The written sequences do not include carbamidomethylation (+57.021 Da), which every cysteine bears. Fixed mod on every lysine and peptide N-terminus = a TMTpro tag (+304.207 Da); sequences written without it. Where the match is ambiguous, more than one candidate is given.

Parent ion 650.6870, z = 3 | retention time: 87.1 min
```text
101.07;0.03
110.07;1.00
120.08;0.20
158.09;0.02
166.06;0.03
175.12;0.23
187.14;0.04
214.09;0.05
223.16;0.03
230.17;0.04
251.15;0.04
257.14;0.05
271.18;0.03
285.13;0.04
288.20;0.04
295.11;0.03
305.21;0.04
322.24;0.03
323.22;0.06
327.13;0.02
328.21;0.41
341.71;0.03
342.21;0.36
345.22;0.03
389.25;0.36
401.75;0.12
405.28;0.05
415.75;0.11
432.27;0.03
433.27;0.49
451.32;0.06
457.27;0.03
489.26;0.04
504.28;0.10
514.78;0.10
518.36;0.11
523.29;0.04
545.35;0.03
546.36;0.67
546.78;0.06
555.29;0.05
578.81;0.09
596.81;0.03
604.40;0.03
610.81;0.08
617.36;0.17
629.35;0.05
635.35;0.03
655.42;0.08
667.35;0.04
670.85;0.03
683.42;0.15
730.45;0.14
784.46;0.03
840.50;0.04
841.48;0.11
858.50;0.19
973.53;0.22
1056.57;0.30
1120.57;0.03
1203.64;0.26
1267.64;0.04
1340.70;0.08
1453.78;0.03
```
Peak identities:
m/z 101.07: Imm-Q
m/z 110.07: Imm-H
m/z 120.08: Imm-F
m/z 158.09: y1-NH3
m/z 175.12: y1
m/z 223.16: internal LH-CO
m/z 251.15: internal LH
m/z 257.14: internal HF-CO
m/z 271.18: y2-NH3
m/z 285.13: internal HF
m/z 288.20: y2
m/z 295.11: internal FM[Oxidation]
m/z 305.21: cleaved tag
m/z 342.21: b3++
m/z 389.25: y3
m/z 405.28: a1
m/z 415.75: b4++
m/z 433.27: b1
m/z 489.26: b5++
m/z 504.28: y4
m/z 518.36: a2
m/z 546.36: b2
m/z 546.78: b6++
m/z 610.81: b7++
m/z 617.36: y5
m/z 629.35: prec-CH4SO+++
m/z 655.42: a3
m/z 667.35: b8++
m/z 683.42: b3
m/z 730.45: y6
m/z 840.50: y7-H2O
m/z 841.48: y7-NH3
m/z 858.50: y7
m/z 973.53: y8
m/z 1056.57: y9-CH4SO
m/z 1120.57: y9
m/z 1203.64: y10-CH4SO
m/z 1267.64: y10
m/z 1340.70: y11-CH4SO
m/z 1453.78: y12-CH4SO
Rank 1: QLHFM[Oxidation]DQLLDTIR, 0.99
Modified residues: oxidation on M5
Elemental formula: C80[13C]7H141N21[15N]2O25S
Precursor error: +1.4 ppm
Share of listed intensity explained: 81%
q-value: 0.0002
Protein's organism: Homo sapiens
Residues the ladder does not order: none

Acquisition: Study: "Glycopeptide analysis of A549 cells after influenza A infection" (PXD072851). Experimental condition: organism: Homo sapiens; influenza A virus; strain: A549; material: cells; fraction: F13. The protease here was trypsin. Acquired with HCD fragmentation.